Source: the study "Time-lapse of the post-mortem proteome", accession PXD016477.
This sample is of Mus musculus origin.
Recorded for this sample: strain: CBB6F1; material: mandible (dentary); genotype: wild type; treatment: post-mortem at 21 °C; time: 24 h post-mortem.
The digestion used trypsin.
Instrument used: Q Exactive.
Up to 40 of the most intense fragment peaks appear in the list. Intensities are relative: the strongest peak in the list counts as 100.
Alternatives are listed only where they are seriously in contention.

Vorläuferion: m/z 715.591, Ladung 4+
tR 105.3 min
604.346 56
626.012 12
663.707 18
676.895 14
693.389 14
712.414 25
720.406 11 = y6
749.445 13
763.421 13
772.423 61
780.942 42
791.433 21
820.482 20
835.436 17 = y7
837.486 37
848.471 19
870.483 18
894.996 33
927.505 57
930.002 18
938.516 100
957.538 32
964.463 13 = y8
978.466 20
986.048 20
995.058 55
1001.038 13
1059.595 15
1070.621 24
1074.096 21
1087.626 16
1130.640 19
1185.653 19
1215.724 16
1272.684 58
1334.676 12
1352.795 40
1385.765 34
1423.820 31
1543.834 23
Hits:
1) FLPMMQAISNNKDQGGYEDFVEGLR: 60%
Neutral mass: 2858.335 Da